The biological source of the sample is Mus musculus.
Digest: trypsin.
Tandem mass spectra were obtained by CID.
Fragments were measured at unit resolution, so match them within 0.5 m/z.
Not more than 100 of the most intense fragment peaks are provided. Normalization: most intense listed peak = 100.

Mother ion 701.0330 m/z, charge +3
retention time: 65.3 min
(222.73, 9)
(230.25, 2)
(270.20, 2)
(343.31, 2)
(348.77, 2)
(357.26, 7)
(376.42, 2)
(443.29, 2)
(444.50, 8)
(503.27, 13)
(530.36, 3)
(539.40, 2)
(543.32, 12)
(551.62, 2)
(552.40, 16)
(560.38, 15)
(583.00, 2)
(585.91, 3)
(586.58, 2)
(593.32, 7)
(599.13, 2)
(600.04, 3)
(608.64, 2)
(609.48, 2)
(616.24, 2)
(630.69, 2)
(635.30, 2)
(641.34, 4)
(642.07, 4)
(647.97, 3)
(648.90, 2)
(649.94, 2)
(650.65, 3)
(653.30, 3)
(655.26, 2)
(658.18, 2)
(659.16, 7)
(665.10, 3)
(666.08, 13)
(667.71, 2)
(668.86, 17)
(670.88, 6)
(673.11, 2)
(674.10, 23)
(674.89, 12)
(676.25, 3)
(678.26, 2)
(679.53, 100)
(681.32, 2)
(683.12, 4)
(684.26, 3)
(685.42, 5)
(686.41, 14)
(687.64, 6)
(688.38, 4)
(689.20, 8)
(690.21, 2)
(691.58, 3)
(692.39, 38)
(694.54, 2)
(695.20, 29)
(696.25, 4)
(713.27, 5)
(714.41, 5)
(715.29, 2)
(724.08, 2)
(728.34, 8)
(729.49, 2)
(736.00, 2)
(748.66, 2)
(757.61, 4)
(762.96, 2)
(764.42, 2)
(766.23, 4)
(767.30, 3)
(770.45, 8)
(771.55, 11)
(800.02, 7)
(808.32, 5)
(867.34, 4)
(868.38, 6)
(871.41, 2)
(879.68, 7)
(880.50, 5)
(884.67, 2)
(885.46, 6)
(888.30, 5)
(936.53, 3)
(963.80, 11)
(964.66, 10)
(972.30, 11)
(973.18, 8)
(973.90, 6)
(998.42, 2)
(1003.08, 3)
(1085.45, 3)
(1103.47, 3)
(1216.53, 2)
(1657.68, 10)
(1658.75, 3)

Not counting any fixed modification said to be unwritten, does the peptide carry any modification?
Yes, the peptide has a TMT 6/10/11-plex tag on the N-terminus, carbamidomethylation on C2 and carbamidomethylation on C5.

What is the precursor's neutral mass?
2100.077 Da, where the mass equals 3 times (m/z − 1.00728).

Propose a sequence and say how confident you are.
- [TMT6plex]-LC[Carbamidomethyl]PQC[Carbamidomethyl]NTITAPGDLRR (0.99)

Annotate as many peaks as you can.
222.73,y3++
343.31,b1
503.27,b2
552.40,b7++
713.27,y6
728.34,b4
729.49,b4 iso1
800.02,y14++
885.46,y8
888.30,b5
963.80,b15++
1085.45,b7-H2O
1103.47,b7
1216.53,b8
1657.68,b13
1658.75,b13 iso1